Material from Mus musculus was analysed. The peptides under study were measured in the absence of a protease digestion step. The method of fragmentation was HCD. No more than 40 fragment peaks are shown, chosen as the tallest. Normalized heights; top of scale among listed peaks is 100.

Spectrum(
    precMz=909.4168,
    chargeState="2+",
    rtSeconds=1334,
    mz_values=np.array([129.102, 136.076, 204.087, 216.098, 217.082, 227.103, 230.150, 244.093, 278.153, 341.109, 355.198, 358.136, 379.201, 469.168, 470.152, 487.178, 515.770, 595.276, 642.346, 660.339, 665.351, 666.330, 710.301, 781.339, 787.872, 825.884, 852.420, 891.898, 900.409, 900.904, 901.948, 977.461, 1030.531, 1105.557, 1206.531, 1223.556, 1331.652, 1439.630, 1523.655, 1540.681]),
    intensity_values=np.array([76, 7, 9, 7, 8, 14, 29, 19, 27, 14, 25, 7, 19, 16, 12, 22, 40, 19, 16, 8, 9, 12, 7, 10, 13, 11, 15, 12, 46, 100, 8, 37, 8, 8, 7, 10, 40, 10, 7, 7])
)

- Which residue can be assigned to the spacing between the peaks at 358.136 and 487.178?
  gap=129.042; residue=glutamate (E); residue mass=129.043

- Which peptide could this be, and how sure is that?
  {"QDNEPEKPVADSETKM": "99%"}

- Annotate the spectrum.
  900.904 -> prec-NH3^2+; 900.409 -> prec-H2O^2+; 1331.652 -> y12; 977.461 -> y9; 230.150 -> internal TK; 278.153 -> y2; 355.198 -> internal PEK; 487.178 -> b4; 595.276 -> y5; 244.093 -> b2; 379.201 -> y3; 469.168 -> b4-H2O; 341.109 -> b3-NH3; 227.103 -> internal EP; 787.872 -> y14^2+; 470.152 -> b4-NH3; 666.330 -> y12^2+; 825.884 -> b15-H2O^2+; 781.339 -> y7; 1439.630 -> b13; 1223.556 -> b11; 217.082 -> internal SE; 1105.557 -> y10; 358.136 -> b3; 710.301 -> y6; 216.098 -> a2; 1523.655 -> b14-NH3; 1206.531 -> b11-NH3; 1540.681 -> b14

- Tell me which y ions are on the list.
  y2, y3, y5, y6, y7, y9, y10, y12 and y14.

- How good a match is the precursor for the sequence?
  Since the calculated m/z is 909.4147, the error works out to +2.3 ppm.